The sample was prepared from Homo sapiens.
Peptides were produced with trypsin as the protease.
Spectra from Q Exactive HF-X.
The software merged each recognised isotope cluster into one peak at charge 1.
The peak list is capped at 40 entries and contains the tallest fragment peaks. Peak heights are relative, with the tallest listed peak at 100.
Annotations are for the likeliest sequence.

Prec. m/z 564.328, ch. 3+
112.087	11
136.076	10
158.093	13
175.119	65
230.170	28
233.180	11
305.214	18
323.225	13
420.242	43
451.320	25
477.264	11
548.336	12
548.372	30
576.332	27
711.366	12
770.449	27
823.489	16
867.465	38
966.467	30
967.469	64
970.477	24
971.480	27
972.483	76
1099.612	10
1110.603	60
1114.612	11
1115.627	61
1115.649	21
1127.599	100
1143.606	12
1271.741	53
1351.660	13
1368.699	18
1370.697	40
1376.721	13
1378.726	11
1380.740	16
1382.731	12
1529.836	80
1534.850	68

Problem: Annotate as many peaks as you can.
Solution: immonium R-NH3 112.087 | cleaved tag 305.214 | b1 420.242 | y1 451.320 | b2 477.264 | a3 548.336 | y2 548.372 | b3 576.332 | b7-NH3 970.477 | b7-NH3 13C 971.480 | y7 1115.649 | b8 1143.606 | y9 1271.741

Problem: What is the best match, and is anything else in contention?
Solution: [+304.2071]-DGVPGQERPK[+304.2071] (prob. 99%)

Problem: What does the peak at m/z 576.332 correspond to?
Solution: Assignment for m/z 576.332: b3, i.e. the first 3 residues (DGV), charge 1+.

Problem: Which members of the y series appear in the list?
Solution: y1, y2, y7 and y9.

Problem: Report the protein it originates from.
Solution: Isoform 4 of Microtubule-associated protein 4 (MAP4, P27816-4), residues 92 to 101.